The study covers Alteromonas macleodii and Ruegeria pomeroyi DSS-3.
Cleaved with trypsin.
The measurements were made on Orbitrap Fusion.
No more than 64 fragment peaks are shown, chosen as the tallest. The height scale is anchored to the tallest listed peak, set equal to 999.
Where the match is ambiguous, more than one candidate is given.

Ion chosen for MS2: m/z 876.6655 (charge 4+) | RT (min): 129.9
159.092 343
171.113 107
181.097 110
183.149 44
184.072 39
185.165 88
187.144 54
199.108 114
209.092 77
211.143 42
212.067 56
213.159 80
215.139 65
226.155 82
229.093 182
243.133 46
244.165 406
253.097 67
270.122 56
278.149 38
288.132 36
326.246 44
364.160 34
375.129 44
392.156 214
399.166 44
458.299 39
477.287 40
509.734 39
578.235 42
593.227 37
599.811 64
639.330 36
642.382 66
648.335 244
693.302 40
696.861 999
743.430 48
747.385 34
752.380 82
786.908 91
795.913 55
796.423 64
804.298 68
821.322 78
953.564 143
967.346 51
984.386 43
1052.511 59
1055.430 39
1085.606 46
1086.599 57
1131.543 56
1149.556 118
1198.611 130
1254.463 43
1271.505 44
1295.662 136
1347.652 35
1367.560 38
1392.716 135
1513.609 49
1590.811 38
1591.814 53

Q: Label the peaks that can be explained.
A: 244.165 (y2), 458.299 (y4), 1198.611 (y10), 599.811 (y10^2), 1295.662 (y11), 648.335 (y11^2), 1392.716 (y12), 696.861 (y12^2), 747.385 (y13^2), 1590.811 (y14), 795.913 (y14^2), 229.093 (b2), 392.156 (b3), 578.235 (b4), 821.322 (b6), 984.386 (b7), 1055.430 (b8), 1271.505 (b10), 1513.609 (b12), 226.155 (y2-18), 639.330 (y11-18^2), 786.908 (y14-18^2), 212.067 (b2-17), 375.129 (b3-17), 804.298 (b6-17), 1254.463 (b10-17), 1367.560 (b11-17), 364.160 (a3), 171.113 (PT-28 internal), 181.097 (PT-18 internal), 183.149 (LP-28 internal), 187.144 (TL-28 internal), 199.108 (PT internal), 211.143 (LP internal), 215.139 (TL internal), 243.133 (LE internal), 270.122 (WT-18 internal), 288.132 (WT internal), 159.092 (immonium W), 1591.814 (y14 isotope)

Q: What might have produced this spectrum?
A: NNYWNEYADTLEWTLPTPPPEHTFETLPK
Confidence in the match: high

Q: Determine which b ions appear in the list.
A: b2, b3, b4, b6, b7, b8, b10 and b12.

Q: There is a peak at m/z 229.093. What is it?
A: At m/z 229.093: b2, corresponding to the first 2 residues (NN), charge 1+.

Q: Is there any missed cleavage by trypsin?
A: None.

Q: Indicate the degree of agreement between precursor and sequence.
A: Compared with the calculated m/z (876.6662), the error amounts to -0.8 ppm.